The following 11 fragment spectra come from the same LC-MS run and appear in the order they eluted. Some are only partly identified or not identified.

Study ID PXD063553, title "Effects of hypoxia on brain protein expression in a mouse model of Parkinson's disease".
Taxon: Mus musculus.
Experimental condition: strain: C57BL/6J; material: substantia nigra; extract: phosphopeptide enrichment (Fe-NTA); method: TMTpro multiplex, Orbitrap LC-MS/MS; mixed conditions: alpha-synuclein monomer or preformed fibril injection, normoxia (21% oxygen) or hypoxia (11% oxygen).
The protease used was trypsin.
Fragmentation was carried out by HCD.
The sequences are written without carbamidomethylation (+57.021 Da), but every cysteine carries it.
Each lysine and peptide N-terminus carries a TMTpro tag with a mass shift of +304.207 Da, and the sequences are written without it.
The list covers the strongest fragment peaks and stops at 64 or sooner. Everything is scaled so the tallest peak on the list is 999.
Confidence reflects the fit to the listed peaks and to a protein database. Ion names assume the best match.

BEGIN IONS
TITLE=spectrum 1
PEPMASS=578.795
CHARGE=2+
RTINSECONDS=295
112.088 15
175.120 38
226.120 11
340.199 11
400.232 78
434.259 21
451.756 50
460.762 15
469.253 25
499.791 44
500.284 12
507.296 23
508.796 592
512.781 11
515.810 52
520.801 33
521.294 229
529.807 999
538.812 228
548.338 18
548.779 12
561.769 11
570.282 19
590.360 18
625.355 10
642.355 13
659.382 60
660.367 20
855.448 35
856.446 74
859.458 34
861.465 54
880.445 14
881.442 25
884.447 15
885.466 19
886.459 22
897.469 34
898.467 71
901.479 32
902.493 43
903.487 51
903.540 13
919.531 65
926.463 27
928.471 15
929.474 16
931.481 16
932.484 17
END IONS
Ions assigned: none
Peptide: unassigned

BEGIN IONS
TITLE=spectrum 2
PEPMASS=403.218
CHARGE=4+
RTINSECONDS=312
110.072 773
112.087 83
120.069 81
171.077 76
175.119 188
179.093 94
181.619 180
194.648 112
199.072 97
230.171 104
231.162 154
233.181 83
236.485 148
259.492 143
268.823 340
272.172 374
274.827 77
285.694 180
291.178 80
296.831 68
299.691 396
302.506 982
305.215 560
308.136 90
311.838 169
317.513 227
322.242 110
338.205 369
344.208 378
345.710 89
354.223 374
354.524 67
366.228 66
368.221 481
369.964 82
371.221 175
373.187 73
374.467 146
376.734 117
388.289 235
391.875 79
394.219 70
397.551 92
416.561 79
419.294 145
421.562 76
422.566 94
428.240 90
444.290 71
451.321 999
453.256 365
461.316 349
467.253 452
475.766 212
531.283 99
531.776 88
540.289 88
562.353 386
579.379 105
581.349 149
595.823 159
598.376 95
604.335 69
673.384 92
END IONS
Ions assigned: y(1) at 451.321 | y(2) at 579.379 | b(1) at 461.316 | b(1)++ at 231.162 | b(2) at 598.376 | b(2)++ at 299.691 | b(3)++ at 368.221 | y(2)-NH3 at 562.353 | y(3)-H2O++ at 345.710 | b(2)-NH3 at 581.349 | b(2)-NH3++ at 291.178 | b(5)-H3PO4++ at 467.253 | b(6)-H3PO4++ at 531.283 | imm(H) at 110.072 | imm(R-NH3) at 112.087 | tag ion at 305.215
Peptide: RHHS[Phospho]EQK, 70%

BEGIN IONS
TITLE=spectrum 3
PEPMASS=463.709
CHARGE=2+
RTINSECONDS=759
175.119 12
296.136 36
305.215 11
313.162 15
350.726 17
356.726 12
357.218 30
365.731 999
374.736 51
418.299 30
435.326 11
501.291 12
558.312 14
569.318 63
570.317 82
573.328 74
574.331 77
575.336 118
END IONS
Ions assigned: none
Peptide: not identified

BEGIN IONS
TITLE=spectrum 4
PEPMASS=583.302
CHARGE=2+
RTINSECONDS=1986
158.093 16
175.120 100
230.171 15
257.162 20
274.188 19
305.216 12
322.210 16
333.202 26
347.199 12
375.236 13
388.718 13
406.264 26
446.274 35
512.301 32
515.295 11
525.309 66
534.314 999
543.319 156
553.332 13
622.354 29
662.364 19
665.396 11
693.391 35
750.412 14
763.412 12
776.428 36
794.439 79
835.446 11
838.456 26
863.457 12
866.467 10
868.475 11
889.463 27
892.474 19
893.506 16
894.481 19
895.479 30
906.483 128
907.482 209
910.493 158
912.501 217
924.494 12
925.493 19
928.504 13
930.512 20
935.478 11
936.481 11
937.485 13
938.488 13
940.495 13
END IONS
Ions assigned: y(1) at 175.120 | y(2) at 274.188 | y(3) at 375.236 | y(4) at 446.274 | b(1) at 406.264 | b(2) at 553.332 | y(1)-NH3 at 158.093 | y(2)-NH3 at 257.162 | y(5)-H3PO4 at 515.295 | y(6)-H3PO4 at 662.364 | b(3)-H3PO4 at 622.354 | b(4)-H3PO4 at 693.391 | b(5)-H3PO4 at 794.439 | b(6)-H3PO4 at 893.506 | prec-H3PO4++ at 534.314 | tag ion at 305.216
Peptide: TFS[Phospho]ATVR, 95%
Modifications: phosphorylation on S3

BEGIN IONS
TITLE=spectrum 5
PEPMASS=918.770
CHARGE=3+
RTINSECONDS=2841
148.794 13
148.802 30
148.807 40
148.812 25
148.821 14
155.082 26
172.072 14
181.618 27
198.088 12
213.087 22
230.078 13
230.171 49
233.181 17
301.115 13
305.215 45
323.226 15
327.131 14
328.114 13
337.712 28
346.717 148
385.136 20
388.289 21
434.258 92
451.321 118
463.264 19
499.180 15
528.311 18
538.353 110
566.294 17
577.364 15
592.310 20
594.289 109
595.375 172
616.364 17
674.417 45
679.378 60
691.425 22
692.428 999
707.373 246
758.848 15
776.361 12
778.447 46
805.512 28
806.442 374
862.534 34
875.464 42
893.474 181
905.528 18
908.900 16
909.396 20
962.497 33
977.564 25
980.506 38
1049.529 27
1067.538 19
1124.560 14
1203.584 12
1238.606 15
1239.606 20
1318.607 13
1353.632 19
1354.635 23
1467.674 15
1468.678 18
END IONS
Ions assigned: none
Peptide: unassigned

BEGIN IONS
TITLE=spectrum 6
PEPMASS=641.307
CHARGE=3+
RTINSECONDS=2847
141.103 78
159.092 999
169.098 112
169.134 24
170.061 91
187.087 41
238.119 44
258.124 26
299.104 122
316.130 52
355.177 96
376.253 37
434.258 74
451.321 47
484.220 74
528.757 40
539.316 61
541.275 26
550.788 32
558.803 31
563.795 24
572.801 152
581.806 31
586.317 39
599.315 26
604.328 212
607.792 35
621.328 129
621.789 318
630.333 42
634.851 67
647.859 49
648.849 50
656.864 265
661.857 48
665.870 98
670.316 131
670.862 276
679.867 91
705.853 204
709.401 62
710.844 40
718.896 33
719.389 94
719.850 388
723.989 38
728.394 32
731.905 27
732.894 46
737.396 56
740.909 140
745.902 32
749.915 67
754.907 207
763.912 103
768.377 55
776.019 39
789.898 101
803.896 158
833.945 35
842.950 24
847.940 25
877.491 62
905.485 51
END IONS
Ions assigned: none
Peptide: not identified

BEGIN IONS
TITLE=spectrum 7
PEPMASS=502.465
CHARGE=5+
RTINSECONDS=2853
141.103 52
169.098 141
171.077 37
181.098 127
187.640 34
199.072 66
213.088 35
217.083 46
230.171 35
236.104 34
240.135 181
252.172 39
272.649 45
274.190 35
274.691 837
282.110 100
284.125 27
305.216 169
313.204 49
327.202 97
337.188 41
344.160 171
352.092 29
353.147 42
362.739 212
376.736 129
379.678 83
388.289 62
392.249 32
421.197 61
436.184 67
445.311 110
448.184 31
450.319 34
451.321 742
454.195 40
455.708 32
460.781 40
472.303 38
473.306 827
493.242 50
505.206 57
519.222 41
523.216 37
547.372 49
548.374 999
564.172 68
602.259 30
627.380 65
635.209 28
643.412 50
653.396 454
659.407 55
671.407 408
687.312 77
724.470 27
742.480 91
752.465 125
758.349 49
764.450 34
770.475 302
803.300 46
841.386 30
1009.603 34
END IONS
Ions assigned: none
Peptide: no peptide assigned

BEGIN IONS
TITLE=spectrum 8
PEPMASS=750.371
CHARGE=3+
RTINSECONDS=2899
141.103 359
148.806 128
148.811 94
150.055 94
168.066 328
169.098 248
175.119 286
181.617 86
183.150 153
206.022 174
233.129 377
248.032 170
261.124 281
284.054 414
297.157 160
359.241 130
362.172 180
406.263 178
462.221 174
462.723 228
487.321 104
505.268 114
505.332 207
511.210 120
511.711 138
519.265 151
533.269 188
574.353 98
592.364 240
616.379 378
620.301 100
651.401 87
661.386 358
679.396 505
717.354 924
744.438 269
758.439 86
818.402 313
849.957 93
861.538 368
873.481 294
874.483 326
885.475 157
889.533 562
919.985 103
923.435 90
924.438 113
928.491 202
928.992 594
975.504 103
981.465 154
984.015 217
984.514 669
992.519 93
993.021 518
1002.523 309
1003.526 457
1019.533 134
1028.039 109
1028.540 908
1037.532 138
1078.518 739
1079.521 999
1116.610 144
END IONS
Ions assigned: none
Peptide: unassigned

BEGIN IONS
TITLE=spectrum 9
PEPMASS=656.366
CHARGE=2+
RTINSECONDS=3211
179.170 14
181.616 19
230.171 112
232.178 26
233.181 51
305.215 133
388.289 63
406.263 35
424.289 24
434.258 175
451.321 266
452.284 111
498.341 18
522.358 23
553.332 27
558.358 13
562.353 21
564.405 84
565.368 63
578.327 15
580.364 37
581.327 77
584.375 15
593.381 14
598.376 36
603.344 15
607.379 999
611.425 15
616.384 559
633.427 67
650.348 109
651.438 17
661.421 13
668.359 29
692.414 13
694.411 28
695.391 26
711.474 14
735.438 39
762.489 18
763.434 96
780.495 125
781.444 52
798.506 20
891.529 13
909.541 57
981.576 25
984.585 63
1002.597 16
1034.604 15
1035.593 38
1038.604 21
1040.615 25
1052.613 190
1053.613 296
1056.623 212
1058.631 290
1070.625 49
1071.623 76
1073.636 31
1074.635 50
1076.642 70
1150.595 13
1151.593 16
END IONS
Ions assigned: none
Peptide: unidentified

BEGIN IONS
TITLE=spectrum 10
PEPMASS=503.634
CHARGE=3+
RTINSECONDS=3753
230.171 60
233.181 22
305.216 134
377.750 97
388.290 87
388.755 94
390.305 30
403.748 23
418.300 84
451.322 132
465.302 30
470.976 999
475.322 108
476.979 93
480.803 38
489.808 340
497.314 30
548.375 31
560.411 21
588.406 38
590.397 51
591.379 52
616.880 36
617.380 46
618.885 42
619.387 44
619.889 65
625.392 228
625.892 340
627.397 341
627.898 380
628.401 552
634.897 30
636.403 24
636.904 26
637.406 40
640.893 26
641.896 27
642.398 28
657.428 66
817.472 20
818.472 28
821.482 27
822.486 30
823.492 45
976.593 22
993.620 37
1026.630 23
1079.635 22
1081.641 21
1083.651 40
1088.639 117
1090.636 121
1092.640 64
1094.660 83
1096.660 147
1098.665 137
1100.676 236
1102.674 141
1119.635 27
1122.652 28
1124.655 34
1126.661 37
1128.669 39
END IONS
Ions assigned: y(1) at 451.322 | y(3)++ at 377.750 | b(1) at 418.300 | b(2) at 475.322 | b(3) at 588.406 | y(2)-NH3 at 590.397 | y(6)-H3PO4 at 993.620 | y(6)-H3PO4++ at 497.314 | b(4)-H3PO4 at 657.428 | b(6)-H3PO4++ at 480.803 | a(1) at 390.305 | a(3) at 560.411 | prec-H3PO4+++ at 470.976 | tag ion at 305.216
Peptide: LGLS[Phospho]FRK, 65%

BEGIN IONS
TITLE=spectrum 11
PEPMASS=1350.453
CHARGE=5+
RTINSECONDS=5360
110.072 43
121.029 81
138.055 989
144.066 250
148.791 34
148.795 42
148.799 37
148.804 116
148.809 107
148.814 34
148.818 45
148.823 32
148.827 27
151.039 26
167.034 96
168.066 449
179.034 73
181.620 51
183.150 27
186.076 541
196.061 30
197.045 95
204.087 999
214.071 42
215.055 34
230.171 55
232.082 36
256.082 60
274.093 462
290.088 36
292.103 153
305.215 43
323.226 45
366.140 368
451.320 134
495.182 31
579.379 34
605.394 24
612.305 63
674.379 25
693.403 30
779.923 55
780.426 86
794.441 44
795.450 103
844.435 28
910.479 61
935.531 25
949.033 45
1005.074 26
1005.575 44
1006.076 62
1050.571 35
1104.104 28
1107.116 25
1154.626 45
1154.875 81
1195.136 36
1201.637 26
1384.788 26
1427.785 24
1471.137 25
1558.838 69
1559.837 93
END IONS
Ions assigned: none
Peptide: unknown